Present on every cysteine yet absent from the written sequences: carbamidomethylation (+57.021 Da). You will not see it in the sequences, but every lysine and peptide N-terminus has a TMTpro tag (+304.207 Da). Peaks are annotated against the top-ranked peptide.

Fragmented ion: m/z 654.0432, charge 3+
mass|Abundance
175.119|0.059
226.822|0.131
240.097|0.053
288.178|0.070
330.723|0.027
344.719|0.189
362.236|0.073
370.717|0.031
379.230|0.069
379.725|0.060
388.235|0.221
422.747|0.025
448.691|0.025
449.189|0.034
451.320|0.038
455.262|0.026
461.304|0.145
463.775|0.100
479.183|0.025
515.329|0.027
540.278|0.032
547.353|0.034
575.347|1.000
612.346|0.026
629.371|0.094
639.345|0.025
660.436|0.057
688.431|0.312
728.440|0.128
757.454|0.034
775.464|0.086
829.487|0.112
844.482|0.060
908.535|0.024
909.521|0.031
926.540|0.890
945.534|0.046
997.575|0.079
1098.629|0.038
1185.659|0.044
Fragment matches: 175.119: y(1)+ | 515.329: y(4)+ | 629.371: y(5)+ | 728.440: y(6)+ | 829.487: y(7)+ | 926.540: y(8)+ | 463.775: y(8)++ | 997.575: y(9)+ | 1098.629: y(10)+ | 1185.659: y(11)+ | 362.236: b(1)+ | 461.304: b(2)+ | 575.347: b(3)+ | 688.431: b(4)+ | 775.464: b(5)+ | 612.346: y(5)-NH3+ | 908.535: y(8)-H2O+ | 909.521: y(8)-NH3+ | 455.262: y(8)-NH3++ | 757.454: b(5)-H2O+ | 844.482: b(6)-H2O+ | 945.534: b(7)-H2O+ | 547.353: a(3)+ | 660.436: a(4)+ | 540.278: internal PTVNQ | 639.345: internal PTVNQV
ID: GVNISSTAPTVNQVLR
Confidence: very high
Close rivals: -
Molecular formula: C78[13C]7H147N23[15N]2O27; Matched intensity: 78%; Protein match: Cell wall surface anchor family protein (Bd2740, Q6MJN2); Organism: Bdellovibrio bacteriovorus; Residues the ladder does not order: Q13-L15

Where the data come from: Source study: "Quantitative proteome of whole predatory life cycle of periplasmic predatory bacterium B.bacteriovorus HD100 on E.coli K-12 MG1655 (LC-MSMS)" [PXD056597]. The biological source of the sample is Bdellovibrio bacteriovorus HD100. The protease used was trypsin. Source instrument: Orbitrap Fusion Lumos.